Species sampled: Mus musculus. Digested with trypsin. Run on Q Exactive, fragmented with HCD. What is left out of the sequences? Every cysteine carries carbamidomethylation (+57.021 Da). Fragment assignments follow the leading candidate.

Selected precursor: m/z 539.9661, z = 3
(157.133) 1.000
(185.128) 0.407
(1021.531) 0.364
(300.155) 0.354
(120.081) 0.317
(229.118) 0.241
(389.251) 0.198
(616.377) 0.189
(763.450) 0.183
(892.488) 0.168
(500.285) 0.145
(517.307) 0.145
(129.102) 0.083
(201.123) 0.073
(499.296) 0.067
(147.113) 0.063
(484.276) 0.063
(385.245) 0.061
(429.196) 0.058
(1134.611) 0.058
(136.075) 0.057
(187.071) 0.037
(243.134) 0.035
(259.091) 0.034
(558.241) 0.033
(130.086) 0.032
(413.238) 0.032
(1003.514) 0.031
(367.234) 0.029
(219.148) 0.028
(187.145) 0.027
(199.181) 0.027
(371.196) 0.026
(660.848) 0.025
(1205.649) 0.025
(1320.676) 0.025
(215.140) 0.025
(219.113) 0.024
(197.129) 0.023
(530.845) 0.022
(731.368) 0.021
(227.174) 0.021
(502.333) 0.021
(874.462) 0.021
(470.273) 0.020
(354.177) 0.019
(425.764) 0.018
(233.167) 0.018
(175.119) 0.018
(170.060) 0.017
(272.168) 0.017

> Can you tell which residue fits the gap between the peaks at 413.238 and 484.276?
The match is alanine (A): gap 71.038, residue mass 71.037.

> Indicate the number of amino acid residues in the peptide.
The peptide is 13 residues long.

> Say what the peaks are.
- F immonium, 120.08
- y1-H2O, 129.10
- y1-NH3, 130.09
- y1, 147.11
- a2, 157.13
- b2, 185.13
- int(DA), 187.07
- int(II-CO), 199.18
- int(ID-CO), 201.12
- int(IE-CO), 215.14
- int(II), 227.17
- int(ID), 229.12
- int(IE), 243.13
- int(EE), 259.09
- int(IDA), 300.16
- a4, 385.25
- y2, 389.25
- b4, 413.24
- int(DAIE), 429.20
- int(VQK(+114.04)), 470.27
- b5, 484.28
- y3-H2O, 499.30
- y3-NH3, 500.29
- y3, 517.31
- y4, 616.38
- y10^2, 660.85
- y5, 763.45
- y6, 892.49
- y7-H2O, 1003.51
- y7, 1021.53
- y8, 1134.61
- y9, 1205.65
- y10, 1320.68

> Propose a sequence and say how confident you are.
* AIIDAIEEFVQK(+114.04)K: high

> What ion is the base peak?
m/z 157.133 is a2: the first 2 residues (AI), charge 1+, minus CO.